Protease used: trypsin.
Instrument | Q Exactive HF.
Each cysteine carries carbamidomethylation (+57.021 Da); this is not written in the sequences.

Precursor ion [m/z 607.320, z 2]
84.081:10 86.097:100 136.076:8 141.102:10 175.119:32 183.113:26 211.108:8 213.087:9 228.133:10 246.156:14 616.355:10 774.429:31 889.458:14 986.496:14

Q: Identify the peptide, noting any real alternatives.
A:
1) LNPDGTGWVVR, 0.99

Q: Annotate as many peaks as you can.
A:
| m/z | ion |
|---|---|
| 175.119 | y1 |
| 616.355 | y5 |
| 774.429 | y7 |
| 889.458 | y8 |
| 986.496 | y9 |
| 228.133 | b2 |
| 211.108 | b2-NH3 |
| 213.087 | internal PD |
| 86.097 | imm L/I |

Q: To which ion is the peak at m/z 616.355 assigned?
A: The m/z 616.355 peak is y5, meaning the last 5 residues (GWVVR), charge 1+.

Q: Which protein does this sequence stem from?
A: Uncharacterized protein (NMQ05_08205, A0ACD4BA74, Microbacterium maritypicum), residues 124 to 134; it is shared, with other genes numbering 1.